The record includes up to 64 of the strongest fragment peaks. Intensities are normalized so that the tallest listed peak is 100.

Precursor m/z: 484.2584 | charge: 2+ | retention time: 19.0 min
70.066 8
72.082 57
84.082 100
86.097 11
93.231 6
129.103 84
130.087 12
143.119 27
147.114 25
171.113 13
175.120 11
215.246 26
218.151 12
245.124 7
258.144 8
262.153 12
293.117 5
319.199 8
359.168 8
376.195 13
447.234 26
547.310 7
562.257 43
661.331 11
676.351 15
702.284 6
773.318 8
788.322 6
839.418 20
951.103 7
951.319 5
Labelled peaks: 147.11 y1 +K | 218.15 y2 +A | 319.20 y3 +T | 547.31 y5 +VE | 676.35 y6 +E | 839.42 y7 +Y | 129.10 y1-H2O | 130.09 y1-NH3 | 72.08 Imm-V | 84.08 Imm-K-NH3
Proposed sequence: KYEVETAK (confidence 0.99)
Modified residues: none | Precursor mass error: +0.0 ppm | Matched intensity: 56% | Bonds covered: 6 of 7 | Protein match: methionine--tRNA ligase (PF3D7_1034900, Q8IJ60) | Protein's organism: Plasmodium falciparum

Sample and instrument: organism=Plasmodium falciparum 3D7. Experimental condition: strain: 3D7. Cleaved with trypsin. Spectra were recorded on Q Exactive HF-X using HCD fragmentation.